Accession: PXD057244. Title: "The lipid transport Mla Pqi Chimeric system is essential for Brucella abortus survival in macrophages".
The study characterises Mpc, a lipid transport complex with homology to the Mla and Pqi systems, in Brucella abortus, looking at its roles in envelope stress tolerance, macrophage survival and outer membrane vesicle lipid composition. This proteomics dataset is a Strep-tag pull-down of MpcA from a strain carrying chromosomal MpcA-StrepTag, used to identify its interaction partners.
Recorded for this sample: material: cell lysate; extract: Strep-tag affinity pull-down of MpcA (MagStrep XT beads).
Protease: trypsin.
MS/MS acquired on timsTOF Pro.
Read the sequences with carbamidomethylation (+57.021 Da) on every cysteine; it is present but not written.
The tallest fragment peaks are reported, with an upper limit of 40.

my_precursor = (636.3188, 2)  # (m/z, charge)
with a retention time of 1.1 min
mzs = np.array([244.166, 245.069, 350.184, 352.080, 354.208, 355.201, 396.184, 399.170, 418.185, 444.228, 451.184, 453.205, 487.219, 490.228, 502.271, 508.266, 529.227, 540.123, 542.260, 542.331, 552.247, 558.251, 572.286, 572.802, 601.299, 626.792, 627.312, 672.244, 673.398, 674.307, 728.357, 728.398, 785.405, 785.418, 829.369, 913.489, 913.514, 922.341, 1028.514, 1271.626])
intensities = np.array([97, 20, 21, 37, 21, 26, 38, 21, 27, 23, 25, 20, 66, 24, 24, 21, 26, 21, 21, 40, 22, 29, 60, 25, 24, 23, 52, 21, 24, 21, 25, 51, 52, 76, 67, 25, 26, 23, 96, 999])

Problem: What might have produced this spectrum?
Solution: AGDDKGGEVAQPK - 99%

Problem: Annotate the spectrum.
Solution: [(1271.63, "precursor"), (244.17, "y2"), (785.42, "y8"), (829.37, "b9"), (487.22, "b5"), (572.29, "y11++"), (627.31, "precursor-H2O++"), (728.40, "y7"), (542.33, "y5"), (355.20, "y3-NH3"), (913.51, "y9")]

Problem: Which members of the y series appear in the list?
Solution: y2, y5, y7, y8, y9 and y11.